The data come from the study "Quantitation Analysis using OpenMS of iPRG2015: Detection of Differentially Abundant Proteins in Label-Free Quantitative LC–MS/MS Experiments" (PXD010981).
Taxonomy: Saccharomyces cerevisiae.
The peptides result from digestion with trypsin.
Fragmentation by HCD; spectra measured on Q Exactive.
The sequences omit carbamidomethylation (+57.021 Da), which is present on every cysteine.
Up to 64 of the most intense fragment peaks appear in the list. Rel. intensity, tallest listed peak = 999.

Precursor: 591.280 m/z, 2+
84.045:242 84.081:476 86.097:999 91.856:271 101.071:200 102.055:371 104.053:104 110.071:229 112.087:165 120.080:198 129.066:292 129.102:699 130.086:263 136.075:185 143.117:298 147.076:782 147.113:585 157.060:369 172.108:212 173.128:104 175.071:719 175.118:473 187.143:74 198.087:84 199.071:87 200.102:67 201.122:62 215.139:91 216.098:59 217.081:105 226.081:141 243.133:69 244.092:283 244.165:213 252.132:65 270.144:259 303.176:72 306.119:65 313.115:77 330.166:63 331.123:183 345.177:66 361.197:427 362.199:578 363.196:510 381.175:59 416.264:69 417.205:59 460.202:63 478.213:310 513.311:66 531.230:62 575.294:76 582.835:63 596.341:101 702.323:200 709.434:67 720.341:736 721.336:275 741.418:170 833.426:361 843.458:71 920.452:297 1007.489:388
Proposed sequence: SSSSLELDSEK
Confidence: 0.99
Lower-ranked matches: none in contention
Formula: C47H80N12O23; Monoisotopic mass: 1180.5459 Da; Matched intensity: 58%; Backbone bonds with an ion: 6 of 10; Source protein: Golgin IMH1 (IMH1, Q06704); Protein positions: 854-864; Taxon: Saccharomyces cerevisiae; Order not shown by the fragments: E6-L7, D8-E10
Annotation: 147.113 y1+ | 478.213 y4+ | 720.341 y6+ | 833.426 y7+ | 920.452 y8+ | 1007.489 y9+ | 175.071 b2+ | 129.102 y1-H2O+ | 130.086 y1-NH3+ | 345.177 y3-H2O+ | 460.202 y4-H2O+ | 702.323 y6-H2O+ | 157.060 b2-H2O+ | 244.092 b3-H2O+ | 331.123 b4-H2O+ | 147.076 a2+ | 173.128 SL-CO internal | 199.071 SE-H2O internal | 201.122 SL internal | 215.139 LE-CO internal | 217.081 SE internal | 243.133 LE internal | 330.166 SLE internal | 84.045 E-H2O immonium | 84.081 K-NH3 immonium | 86.097 L/I immonium | 102.055 E immonium